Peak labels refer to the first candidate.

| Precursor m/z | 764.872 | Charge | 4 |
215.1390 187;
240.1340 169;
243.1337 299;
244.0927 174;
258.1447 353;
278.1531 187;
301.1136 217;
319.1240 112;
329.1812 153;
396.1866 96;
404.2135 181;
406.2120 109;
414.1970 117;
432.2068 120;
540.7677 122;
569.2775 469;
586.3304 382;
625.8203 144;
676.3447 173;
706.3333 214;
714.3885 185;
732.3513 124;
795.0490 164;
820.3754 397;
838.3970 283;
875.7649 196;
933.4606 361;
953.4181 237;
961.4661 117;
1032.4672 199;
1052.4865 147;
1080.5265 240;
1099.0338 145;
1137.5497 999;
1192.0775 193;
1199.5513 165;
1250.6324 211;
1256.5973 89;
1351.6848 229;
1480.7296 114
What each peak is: y2 = 278.1531, y3 = 406.2120, y4 = 569.2775, y5 = 706.3333, y6 = 820.3754, y7 = 933.4606, y8 = 1080.5265, y8^2+ = 540.7677, y9 = 1137.5497, y10 = 1250.6324, y10^2+ = 625.8203, y11 = 1351.6848, y11^2+ = 676.3447, y12 = 1480.7296, y19^2+ = 1099.0338, y20^2+ = 1192.0775, y20^3+ = 795.0490, y21^2+ = 1256.5973, y22^3+ = 875.7649, y25^3+ = 961.4661, b4 = 319.1240, b5 = 432.2068, y12-NH3^2+ = 732.3513, b3-H2O = 244.0927, b4-H2O = 301.1136, b5-H2O = 414.1970, a5 = 404.2135, internal-TL = 215.1390, internal-SGL-H2O = 240.1340, internal-LE = 243.1337, internal-SGL = 258.1447
Best match: SSSGLLEWDSKSDALETLGFLNHYQMK
Assignment confidence: almost certain, 99%
Other candidates: none found
Molecular formula: C135H206N34O45S | Explained intensity: 79% | Bond coverage: 17 of 26 | Organism: Mus musculus | Observed mass: 3055.459 Da
Probable co-eluting peptide: SIQFVDWCPTGFK [z=2] - b3 = 329.1812, y8 = 953.4181, y9 = 1052.4865, y10 = 1199.5513

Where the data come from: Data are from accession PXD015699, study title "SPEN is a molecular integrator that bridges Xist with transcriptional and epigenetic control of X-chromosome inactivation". Biological source: Mus musculus. Recorded for this sample: material: nuclear extract; extract: GFP-trap immunoprecipitate. Protein digestion was performed with trypsin. The instrument in this experiment was Q Exactive HF-X; ions were fragmented by HCD.